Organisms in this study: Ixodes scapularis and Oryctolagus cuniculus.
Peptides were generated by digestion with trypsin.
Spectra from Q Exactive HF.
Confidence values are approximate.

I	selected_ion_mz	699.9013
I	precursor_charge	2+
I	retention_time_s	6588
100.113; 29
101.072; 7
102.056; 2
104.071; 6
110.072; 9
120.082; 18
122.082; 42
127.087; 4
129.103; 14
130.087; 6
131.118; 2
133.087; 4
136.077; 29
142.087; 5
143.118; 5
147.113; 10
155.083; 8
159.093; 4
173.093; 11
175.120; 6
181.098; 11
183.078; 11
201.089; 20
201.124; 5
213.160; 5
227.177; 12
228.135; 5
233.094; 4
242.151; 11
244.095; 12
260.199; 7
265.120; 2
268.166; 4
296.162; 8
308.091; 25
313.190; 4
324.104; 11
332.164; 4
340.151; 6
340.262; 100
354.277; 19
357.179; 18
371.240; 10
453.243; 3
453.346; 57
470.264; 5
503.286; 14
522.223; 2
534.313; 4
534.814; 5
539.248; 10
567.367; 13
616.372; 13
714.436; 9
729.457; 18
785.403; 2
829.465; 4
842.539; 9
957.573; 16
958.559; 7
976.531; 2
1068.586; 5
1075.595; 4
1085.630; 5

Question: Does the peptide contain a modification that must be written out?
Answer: No modifications to list.

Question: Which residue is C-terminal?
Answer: Lysine (K)

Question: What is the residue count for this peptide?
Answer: It contains 12 residues.

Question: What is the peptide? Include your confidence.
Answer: EALQDILLNEIK (secure)

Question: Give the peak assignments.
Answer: immonium Q = 101.072, a1 = 102.056, y1-18 = 129.103, y1-17 = 130.087, y1 = 147.113, a2 = 173.093, b2-18 = 183.078, b2 = 201.089, y2 = 260.199, b3-18 = 296.162, int. ALQ = 313.190, int. ILL = 340.262, int. LQD = 357.179, int. LQDI = 470.264, y4 = 503.286, y9-18^2+ = 534.313, y9-18^2+ 13C = 534.814, b5-18 = 539.248, y5 = 616.372, y6 = 729.457, y7 = 842.539, y8 = 957.573, y9 = 1085.630
Probably co-isolated: YC(+57.02)VFDFPVPVR, charge 2, m/z 699.85; its peaks: y1 = 175.120, b2 = 324.104, y3 = 371.240, y5 = 567.367, y6 = 714.436, y7 = 829.465, y8 = 976.531, y9 = 1075.595